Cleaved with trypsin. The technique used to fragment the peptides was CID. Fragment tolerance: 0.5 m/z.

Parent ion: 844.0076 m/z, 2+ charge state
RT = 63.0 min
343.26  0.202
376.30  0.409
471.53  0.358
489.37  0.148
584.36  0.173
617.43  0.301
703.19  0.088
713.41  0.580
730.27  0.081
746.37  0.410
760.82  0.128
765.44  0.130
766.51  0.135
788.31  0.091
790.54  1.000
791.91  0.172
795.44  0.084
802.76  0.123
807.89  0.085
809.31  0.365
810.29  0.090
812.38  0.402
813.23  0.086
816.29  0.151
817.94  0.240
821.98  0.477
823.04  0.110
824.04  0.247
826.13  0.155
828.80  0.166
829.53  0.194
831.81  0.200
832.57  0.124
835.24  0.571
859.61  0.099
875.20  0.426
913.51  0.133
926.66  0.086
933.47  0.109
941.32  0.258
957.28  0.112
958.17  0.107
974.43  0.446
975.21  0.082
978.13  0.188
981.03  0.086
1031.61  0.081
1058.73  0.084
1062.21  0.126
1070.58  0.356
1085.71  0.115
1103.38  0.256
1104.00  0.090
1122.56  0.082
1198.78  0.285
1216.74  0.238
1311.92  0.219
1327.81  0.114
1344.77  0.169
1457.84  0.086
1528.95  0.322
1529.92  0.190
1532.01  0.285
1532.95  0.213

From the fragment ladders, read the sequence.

With a charge of 2+, the precursor at m/z 844.0076 amounts to 1686.001 Da as a neutral molecule.

In the y series, reading runs from the C-terminus and begins at water plus a proton (19.018):
y1 376.30: +357.28 = K(+229.16)
y2 489.37: +113.07 = L/I
y3 617.43: +128.06 = Q
y4 746.37: +128.94 = E
y5 875.20: +128.83 = E
y6 974.43: +99.23 = V
y7 1103.38: +128.95 = E
y8 1216.74: +113.36 = L/I
y9 1344.77: +128.03 = Q
Step from the final y ion to the whole peptide (MH+): 342.24 = L/I with the terminal +229.16

b series (read from the N-terminus; start 1.007, a proton):
b1 343.26: +342.25 = L/I with the terminal +229.16
b3 584.36: +241.10 = a gap consistent with L/I + Q
b4 713.41: +129.05 = E
b5 812.38: +98.97 = V
b7 1070.58: +258.20 = possibly E + E
b9 1311.92: +241.34 = a gap consistent with L/I + Q
(MH+ - H2O) less the final b ion: 357.08 = K(+229.16)

We match the spectrum to (+229.16)-LQLEVEEQLK(+229.16), calculated mass 1685.997 Da. These steps cannot tell L from I.

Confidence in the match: very strong, 99%
Fragment matches: 343.26 = b1; 376.30 = y1; 471.53 = b2 or y2-H2O; 489.37 = y2; 584.36 = b3; 617.43 = y3; 713.41 = b4; 746.37 = y4; 795.44 = b5-NH3; 812.38 = b5; 813.23 = b5 13C; 835.24 = p-H2O^2; 875.20 = y5; 974.43 = y6; 1070.58 = b7; 1103.38 = y7; 1198.78 = b8 or y8-H2O; 1216.74 = y8; 1311.92 = b9; 1327.81 = y9-NH3; 1344.77 = y9